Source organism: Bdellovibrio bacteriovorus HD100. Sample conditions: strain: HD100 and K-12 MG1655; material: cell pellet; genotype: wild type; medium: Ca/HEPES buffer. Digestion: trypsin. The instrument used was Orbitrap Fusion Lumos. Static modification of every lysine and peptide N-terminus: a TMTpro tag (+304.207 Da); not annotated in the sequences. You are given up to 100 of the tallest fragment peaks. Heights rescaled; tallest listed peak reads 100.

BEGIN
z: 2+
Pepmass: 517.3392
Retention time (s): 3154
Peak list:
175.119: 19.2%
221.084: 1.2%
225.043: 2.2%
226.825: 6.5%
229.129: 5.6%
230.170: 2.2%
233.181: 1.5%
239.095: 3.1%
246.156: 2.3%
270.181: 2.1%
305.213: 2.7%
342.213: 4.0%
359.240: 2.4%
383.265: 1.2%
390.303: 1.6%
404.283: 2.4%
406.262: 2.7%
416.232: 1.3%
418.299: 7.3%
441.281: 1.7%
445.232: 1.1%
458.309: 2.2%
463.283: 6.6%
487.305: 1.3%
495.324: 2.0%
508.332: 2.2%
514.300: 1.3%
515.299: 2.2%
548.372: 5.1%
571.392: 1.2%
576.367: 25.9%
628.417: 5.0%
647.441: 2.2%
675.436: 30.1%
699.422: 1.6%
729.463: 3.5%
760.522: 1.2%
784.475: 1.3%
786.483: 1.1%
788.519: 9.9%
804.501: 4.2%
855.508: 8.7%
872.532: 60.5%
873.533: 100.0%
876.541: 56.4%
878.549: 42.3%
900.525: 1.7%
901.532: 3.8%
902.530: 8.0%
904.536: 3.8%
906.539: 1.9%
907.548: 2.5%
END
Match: TGIVLAR 99%
Mass error: +2.2 ppm | Intensity explained: 29% | Backbone bonds with an ion: 6 of 6 | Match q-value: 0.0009 | Protein's organism: Bdellovibrio bacteriovorus
Annotated peaks:
* 175.119 = y1
* 229.129 = y2-17
* 246.156 = y2
* 270.181 = int. GIV
* 305.213 = whole tag
* 342.213 = y3-17
* 359.240 = y3
* 383.265 = int. GIVL
* 406.262 = b1
* 441.281 = y4-17
* 458.309 = y4
* 463.283 = b2
* 508.332 = parent-18^2
* 548.372 = a3
* 571.392 = y5
* 576.367 = b3
* 628.417 = y6
* 647.441 = a4
* 675.436 = b4
* 760.522 = a5
* 788.519 = b5